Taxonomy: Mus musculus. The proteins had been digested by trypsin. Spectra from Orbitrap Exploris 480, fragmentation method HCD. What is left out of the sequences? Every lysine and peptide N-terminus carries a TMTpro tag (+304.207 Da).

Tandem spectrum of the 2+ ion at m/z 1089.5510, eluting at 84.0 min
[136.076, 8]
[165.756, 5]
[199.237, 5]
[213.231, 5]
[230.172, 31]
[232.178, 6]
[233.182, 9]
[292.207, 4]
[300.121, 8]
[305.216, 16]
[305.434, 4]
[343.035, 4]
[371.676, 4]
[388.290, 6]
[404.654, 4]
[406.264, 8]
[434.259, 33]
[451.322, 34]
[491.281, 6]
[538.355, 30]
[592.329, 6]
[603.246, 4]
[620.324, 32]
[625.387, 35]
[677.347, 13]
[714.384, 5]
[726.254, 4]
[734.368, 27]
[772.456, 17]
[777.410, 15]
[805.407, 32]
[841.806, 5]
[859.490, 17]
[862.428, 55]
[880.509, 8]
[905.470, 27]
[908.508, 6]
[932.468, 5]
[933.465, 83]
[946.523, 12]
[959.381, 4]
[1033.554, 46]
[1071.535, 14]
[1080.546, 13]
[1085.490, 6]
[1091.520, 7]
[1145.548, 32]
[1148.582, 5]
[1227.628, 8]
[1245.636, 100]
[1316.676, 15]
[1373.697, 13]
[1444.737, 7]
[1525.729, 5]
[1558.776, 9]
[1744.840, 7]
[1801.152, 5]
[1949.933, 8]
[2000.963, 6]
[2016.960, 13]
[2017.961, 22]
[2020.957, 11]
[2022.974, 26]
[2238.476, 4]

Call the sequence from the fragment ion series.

The precursor, m/z 1089.5510 with charge state 2+, has neutral mass 2177.087 Da.

y series, reading in from the C-terminus, initial value water plus a proton (19.018):
y1 451.322: +432.304 = K(+304.21)
y2 538.355: +87.033 = S
y3 625.387: +87.032 = S
y4 772.456: +147.069 = F
y5 859.490: +87.034 = S
y6 946.523: +87.033 = S
y7 1033.554: +87.031 = S
y8 1148.582: +115.028 = D
y9 1245.636: +97.054 = P
y10 1316.676: +71.040 = A
y11 1373.697: +57.021 = G
y12 1444.737: +71.040 = A
y(n) 1558.776: +114.039 = perhaps N, or G + G
y(n) 1744.840: +186.064 = a gap that could be W, or A + D, or E + G
Whole peptide (MH+) minus the last y ion: 433.25 = E with the terminal +304.21

Here is the b series, read from the N-terminus and starting from a proton (1.007):
b1 434.259: +433.252 = E with the terminal +304.21
b2 491.281: +57.022 = G
b3 620.324: +129.043 = E
b4 677.347: +57.023 = G
b5 734.368: +57.021 = G
b6 805.407: +71.039 = A
b7 862.428: +57.021 = G
b8 933.465: +71.037 = A
b10 1145.548: +212.083 = a gap that could be D + P

This spectrum was matched to EGEGGAGAPDSSSFSSK, which has a computed mass of 2177.073 Da.

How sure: almost certain, 99%
Peaks accounted for: 300.12 (internal PDS), 305.22 (whole tag), 406.26 (a1), 434.26 (b1), 451.32 (y1), 491.28 (b2), 538.36 (y2), 592.33 (a3), 620.32 (b3), 625.39 (y3), 677.35 (b4), 734.37 (b5), 772.46 (y4), 777.41 (a6), 805.41 (b6), 859.49 (y5), 862.43 (b7), 905.47 (a8), 933.47 (b8), 946.52 (y6), 1033.55 (y7), 1080.55 (prec-H2O^2), 1145.55 (b10), 1148.58 (y8), 1227.63 (y9-H2O), 1245.64 (y9), 1316.68 (y10), 1373.70 (y11), 1444.74 (y12), 1558.78 (y14), 1744.84 (y16)